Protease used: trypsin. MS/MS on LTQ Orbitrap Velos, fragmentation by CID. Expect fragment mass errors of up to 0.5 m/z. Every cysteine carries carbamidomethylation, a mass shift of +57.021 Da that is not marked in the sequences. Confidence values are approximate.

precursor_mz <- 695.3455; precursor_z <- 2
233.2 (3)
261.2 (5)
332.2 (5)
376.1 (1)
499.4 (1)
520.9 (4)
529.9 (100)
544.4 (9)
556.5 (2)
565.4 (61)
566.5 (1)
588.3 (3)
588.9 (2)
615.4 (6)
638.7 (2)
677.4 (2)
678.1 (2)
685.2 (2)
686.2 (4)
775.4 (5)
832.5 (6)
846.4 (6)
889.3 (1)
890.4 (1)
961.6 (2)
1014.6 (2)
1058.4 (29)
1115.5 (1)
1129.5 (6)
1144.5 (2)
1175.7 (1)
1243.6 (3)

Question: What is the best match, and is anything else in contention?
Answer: LFAPEGCAPATQK (secure)

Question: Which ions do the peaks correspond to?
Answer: 233.2: a2, 261.2: b2, 332.2: b3, 520.9: y10-H2O²⁺, 529.9: y10²⁺, 544.4: y5, 565.4: y11²⁺, 832.5: y8, 846.4: b8, 1014.6: b10, 1058.4: y10, 1115.5: b11, 1129.5: y11, 1243.6: b12

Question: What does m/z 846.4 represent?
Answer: m/z 846.4 corresponds to b8, i.e. the first 8 residues (LFAPEGCA), charge 1+.

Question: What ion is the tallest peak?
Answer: It is y10²⁺ at m/z 529.9: the last 10 residues (PEGCAPATQK), charge 2+.